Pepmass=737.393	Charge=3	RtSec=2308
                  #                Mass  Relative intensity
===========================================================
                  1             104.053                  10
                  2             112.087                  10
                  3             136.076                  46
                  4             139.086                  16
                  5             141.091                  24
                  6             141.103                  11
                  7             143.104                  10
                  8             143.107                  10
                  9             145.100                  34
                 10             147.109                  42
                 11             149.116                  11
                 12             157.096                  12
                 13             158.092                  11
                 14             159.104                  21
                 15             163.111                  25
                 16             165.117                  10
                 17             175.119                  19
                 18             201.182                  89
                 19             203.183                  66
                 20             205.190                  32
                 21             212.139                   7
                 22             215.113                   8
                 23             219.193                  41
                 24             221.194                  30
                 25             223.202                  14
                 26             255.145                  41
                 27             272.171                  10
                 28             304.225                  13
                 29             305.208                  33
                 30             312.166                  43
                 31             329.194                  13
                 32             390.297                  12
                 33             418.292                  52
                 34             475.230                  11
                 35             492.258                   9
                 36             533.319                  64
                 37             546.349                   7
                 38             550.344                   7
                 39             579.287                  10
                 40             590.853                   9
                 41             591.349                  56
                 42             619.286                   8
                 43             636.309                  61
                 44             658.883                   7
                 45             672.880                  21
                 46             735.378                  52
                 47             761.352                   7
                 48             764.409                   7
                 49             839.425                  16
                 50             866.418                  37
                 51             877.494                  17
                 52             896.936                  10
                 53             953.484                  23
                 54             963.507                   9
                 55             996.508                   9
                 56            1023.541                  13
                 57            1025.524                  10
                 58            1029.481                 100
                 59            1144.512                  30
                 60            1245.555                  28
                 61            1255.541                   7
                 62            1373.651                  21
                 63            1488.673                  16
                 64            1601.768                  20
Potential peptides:
1. [iTRAQ8plex]-IDK[iTRAQ8plex]TDYMVGSYGPR [99%]
Modifications: an iTRAQ 8-plex tag on the N-terminus and an iTRAQ 8-plex tag on K3; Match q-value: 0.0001; From protein: Rho GDP-dissociation inhibitor 1 (ARHGDIA, A0A452FK82); Residues: 139-152; Organism: Capra hircus; Neutral mass: 2209.157 Da; Residues whose order the peaks leave open: none
Peak identities: {"104.05": "Imm-M", "112.09": "Imm-R-NH3", "136.08": "Imm-Y", "157.10": "int(VG)", "158.09": "y1-NH3", "175.12": "y1", "255.15": "y2-NH3", "272.17": "y2", "312.17": "y3-NH3", "329.19": "y3", "390.30": "a1", "418.29": "b1", "475.23": "y4-NH3", "492.26": "y4", "533.32": "b2", "579.29": "y5", "591.35": "b5++", "619.29": "y6-NH3", "636.31": "y6", "672.88": "b6++", "735.38": "y7", "764.41": "int(DK[iTRAQ8plex]TD)", "839.43": "y12++", "866.42": "y8", "896.94": "y13++", "1029.48": "y9", "1144.51": "y10", "1245.56": "y11"}

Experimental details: The biological source of the sample is Capra hircus. enzyme=trypsin. Measured on Q Exactive HF.